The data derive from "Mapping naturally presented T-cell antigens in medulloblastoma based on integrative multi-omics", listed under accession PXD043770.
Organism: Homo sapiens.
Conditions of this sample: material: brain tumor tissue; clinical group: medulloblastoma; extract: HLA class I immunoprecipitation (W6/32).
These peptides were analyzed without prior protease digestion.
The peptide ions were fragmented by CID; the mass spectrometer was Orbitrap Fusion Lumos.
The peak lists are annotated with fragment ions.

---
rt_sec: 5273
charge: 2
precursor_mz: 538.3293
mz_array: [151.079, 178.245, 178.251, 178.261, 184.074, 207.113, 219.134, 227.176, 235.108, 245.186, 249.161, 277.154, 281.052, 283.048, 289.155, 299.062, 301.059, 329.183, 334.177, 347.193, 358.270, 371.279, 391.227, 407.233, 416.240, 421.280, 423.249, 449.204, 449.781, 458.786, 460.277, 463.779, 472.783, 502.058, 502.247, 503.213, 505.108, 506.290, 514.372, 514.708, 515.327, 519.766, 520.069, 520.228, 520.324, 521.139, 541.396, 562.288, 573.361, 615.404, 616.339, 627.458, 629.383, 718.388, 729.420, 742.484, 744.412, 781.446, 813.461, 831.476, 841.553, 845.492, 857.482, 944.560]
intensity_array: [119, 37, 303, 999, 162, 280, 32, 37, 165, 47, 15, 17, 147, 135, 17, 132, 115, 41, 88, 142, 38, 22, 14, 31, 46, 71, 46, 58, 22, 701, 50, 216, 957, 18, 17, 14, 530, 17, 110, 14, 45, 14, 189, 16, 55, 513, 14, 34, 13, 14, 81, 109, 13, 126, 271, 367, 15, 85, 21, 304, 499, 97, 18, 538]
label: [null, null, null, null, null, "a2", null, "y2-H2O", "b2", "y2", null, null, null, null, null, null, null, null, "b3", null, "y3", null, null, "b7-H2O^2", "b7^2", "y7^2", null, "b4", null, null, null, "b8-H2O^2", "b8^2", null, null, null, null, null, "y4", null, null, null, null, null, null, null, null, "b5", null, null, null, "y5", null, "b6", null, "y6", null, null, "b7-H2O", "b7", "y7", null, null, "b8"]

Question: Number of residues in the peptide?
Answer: The peptide has 9 residues.

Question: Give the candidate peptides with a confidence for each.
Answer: SFVDLRLLL [near certain, 99%]